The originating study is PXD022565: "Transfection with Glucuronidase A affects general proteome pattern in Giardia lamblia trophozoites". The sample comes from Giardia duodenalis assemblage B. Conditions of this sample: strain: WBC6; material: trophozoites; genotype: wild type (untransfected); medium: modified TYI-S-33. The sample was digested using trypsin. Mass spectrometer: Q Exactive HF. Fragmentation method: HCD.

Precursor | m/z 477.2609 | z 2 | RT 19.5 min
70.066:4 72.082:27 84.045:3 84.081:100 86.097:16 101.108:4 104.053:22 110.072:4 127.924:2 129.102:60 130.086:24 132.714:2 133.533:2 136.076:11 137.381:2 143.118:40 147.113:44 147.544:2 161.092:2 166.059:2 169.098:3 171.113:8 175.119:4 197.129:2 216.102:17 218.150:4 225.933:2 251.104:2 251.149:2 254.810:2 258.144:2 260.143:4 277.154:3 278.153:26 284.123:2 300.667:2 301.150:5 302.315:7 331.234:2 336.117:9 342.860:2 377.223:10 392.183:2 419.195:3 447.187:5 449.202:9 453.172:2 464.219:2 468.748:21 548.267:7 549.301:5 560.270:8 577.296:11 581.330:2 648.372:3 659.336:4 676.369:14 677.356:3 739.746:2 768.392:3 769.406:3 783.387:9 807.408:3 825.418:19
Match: KGDYIVMK
Chance of being right: 0.99
Chemical formula: C43H72N10O12S
Theoretical neutral mass: 952.5052 Da
Share of listed intensity explained: 76%
Cleavages seen: 7 of 7
Species: Giardia duodenalis
Residues the ladder does not order: none
Assigned peaks: 72.08 [immonium V] | 84.08 [immonium K-NH3] | 86.10 [immonium L/I] | 101.11 [a1] | 104.05 [immonium M] | 129.10 [y1-H2O] | 130.09 [y1-NH3] | 136.08 [immonium Y] | 147.11 [y1] | 169.10 [b2-NH3] | 260.14 [y2-H2O] | 277.15 [internal YI] | 278.15 [y2] | 284.12 [b3-NH3] | 301.15 [b3] | 336.12 [internal GDY] | 377.22 [y3] | 392.18 [internal DYI] | 447.19 [b4-NH3] | 449.20 [internal GDYI] | 464.22 [b4] | 468.75 [parent-NH3++] | 549.30 [a5] | 560.27 [b5-NH3] | 577.30 [b5] | 648.37 [a6] | 659.34 [b6-NH3] | 676.37 [b6] | 768.39 [y6] | 807.41 [b7] | 825.42 [y7]